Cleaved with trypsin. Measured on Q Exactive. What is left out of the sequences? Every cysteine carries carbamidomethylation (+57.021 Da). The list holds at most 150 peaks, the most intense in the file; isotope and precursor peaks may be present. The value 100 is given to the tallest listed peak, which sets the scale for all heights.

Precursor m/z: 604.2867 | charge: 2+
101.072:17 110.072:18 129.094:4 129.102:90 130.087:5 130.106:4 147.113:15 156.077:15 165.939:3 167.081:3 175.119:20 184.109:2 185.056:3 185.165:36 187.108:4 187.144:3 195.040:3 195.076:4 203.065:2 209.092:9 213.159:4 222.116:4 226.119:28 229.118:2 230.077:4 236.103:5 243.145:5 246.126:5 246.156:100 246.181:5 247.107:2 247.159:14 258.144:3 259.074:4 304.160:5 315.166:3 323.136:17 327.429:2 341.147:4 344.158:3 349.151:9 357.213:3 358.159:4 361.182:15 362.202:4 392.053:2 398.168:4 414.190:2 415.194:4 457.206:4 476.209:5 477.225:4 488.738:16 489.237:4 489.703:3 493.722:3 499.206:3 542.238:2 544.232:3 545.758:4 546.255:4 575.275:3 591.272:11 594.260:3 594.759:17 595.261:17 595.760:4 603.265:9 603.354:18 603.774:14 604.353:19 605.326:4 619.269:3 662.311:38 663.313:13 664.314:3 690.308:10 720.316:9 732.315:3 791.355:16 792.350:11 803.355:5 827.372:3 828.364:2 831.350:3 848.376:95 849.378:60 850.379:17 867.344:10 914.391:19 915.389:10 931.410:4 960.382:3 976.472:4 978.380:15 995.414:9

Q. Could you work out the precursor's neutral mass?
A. Neutral mass: 1206.559 Da; formula: (m/z − 1.00728) × 2.

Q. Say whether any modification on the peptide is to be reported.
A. Yes; oxidation on M4.

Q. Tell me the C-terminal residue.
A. K, that is, lysine.

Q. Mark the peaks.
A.
147.113: y1 +K
362.202: y3 +SQ
477.225: y4 +D
591.272: y5 +N
720.316: y6 +E
867.344: y7 +M(+15.99)
995.414: y8 +Q
213.159: b2 +VI
129.102: y1-H2O
130.087: y1-NH3
258.144: y2-NH3
803.355: y7-CH4SO
931.410: y8-CH4SO
978.380: y8-NH3
828.364: b7-H2O
185.165: a2
101.072: imm(Q)
130.106: y1-H2O 13C

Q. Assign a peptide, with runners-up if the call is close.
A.
- VIQM(+15.99)ENDSQK (confidence 99%)